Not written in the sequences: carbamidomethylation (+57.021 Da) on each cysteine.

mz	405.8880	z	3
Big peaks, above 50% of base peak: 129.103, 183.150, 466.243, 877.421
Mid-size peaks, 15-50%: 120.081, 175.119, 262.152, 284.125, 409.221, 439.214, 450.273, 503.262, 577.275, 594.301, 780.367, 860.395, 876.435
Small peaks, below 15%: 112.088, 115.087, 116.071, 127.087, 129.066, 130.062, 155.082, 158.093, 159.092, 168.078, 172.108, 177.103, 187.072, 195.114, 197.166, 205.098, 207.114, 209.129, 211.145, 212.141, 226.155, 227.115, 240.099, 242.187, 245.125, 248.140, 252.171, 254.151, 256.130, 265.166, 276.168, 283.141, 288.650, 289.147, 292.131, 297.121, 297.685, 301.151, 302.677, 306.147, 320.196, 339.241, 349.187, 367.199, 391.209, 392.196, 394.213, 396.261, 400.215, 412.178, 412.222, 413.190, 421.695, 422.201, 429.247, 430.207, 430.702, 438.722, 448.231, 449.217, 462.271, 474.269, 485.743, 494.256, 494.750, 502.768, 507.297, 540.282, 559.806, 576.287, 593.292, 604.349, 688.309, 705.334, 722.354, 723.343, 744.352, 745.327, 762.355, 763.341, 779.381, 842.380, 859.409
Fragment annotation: 175.119 [y1 +R], 262.152 [y2 +S], 409.221 [y3 +F], 466.243 [y4 +G], 594.301 [y5 +Q], 723.343 [y6 +Q[+0.9840]], 780.367 [y7 +G], 877.421 [y8 +P], 439.214 [y8++], 503.262 [y9++ +K], 559.806 [y10++ +I], 211.145 [b2 +PI], 339.241 [b3 +K], 158.093 [y1-NH3], 245.125 [y2-NH3], 391.209 [y3-H2O], 392.196 [y3-NH3], 448.231 [y4-H2O], 449.217 [y4-NH3], 576.287 [y5-H2O], 577.275 [y5-NH3], 288.650 [y5-H2O++], 705.334 [y6-H2O], 762.355 [y7-H2O], 763.341 [y7-NH3], 859.409 [y8-H2O], 860.395 [y8-NH3], 430.207 [y8-H2O++], 430.702 [y8-NH3++], 494.256 [y9-H2O++], 494.750 [y9-NH3++], 604.349 [b6-H2O], 302.677 [b6-H2O++], 367.199 [b7-NH3++], 183.150 [a2], 400.215 [precursor-NH3+++], 127.087 [int(PG-CO)], 155.082 [int(PG)], 177.103 [int(GF-CO)], 187.072 [int(GQ[+0.9840])], 205.098 [int(GF)], 226.155 [int(KP)], 242.187 [int(IK)], 284.125 [int(PGQ[+0.9840])], 292.131 [int(GFS)], 396.261 [int(IKPG)], 412.222 [int(KPGQ[+0.9840])], 112.088 [Imm-R-NH3], 120.081 [Imm-F]
Plausible peptides:
1) PIKPGQ[+0.9840]QGFSR, 99%
Modified residues: deamidation on Q6; Calculated monoisotopic mass: 1214.6408 Da; Error: +1.1 ppm; Intensity explained: 72%; Cleavages seen: 10 of 10; Precursor neutral mass: 1214.642 Da; Order taken from the database: none

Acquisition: The sample analysed here came from Homo sapiens. Which fragmentation method? HCD.